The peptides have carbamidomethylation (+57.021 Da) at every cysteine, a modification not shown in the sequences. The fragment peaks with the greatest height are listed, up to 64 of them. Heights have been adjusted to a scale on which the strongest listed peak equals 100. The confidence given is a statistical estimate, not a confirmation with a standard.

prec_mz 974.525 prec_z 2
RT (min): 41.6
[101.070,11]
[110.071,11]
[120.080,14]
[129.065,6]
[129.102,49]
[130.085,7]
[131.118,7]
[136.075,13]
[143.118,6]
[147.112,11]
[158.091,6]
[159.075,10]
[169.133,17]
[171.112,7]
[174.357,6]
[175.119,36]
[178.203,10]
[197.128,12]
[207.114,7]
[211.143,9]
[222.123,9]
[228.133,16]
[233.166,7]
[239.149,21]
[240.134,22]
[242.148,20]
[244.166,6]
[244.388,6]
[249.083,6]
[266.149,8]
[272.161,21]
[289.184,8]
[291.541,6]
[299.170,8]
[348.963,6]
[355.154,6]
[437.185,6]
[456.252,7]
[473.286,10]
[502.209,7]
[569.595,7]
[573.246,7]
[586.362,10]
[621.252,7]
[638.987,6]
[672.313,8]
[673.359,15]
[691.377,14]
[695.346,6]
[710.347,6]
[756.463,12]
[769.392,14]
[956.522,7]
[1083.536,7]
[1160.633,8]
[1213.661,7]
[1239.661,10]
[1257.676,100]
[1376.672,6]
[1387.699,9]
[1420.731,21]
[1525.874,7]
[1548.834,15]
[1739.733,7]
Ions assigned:
  175.119 y1
  473.286 y4
  586.362 y5
  756.463 y7
  1160.633 y11
  1257.676 y12
  1420.731 y13
  1548.834 y14
  159.075 b2
  272.161 b3
  691.377 b6
  158.091 y1-NH3
  456.252 y4-NH3
  1239.661 y12-H2O
  673.359 b6-H2O
  244.166 a3
  143.118 int(GL-CO)
  171.112 int(GL)
  228.133 int(LN)
  242.148 int(LQ)
  299.170 int(GLQ)
  573.246 int(PSTSEA)
  101.070 Q immonium
  136.075 Y immonium
Best match: TGLQKYPSTSEAVLNALR
Reliability: 99%
Lower-ranked matches: nothing close
Molecular formula: C85H142N24O28; Calculated mass: 1947.0425 Da; Matched intensity: 50%; Observed mass: 1947.035 Da

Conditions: Recorded for this sample: run type: standard. Precursor fragmentation: HCD. The peptides are synthetic standards.